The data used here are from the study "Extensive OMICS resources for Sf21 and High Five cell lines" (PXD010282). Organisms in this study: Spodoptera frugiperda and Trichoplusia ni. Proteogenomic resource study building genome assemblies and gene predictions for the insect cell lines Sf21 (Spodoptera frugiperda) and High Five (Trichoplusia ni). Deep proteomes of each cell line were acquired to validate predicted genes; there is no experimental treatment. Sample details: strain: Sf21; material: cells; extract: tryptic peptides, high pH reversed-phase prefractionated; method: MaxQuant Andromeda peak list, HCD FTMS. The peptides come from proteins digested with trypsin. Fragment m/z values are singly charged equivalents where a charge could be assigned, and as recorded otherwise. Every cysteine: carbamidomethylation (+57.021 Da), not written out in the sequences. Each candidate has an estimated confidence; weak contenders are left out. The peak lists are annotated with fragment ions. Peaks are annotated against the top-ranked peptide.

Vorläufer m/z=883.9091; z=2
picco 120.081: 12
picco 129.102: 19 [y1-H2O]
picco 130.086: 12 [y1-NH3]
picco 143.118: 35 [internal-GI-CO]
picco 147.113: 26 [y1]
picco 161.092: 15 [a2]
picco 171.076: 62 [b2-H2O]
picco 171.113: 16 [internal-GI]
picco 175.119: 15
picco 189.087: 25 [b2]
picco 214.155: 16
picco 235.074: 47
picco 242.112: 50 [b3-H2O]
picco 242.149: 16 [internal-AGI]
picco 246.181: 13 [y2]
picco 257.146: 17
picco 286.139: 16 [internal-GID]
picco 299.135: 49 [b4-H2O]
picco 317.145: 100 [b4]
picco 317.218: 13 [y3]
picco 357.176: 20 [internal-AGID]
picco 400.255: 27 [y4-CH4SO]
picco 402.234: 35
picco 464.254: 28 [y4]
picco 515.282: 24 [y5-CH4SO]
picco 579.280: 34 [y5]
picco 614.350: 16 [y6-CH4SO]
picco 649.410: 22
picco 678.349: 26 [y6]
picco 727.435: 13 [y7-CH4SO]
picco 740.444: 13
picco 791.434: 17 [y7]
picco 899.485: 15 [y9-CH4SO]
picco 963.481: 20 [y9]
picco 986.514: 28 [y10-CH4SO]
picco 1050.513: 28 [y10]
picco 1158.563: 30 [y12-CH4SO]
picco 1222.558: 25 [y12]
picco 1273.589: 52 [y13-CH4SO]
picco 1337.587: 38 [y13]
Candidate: STAGIDGDSGDIVDM[+15.9949]AVK
Confidence: 99%
Modified residues: oxidation on M15; Monoisotopic mass: 1765.8040 Da; Matched intensity: 84%; Taxon: Spodoptera frugiperda; Termini: one end was not made by the enzyme; Stretches of unproven order: S1-T2, A3-G4, G7-D8, G10-D11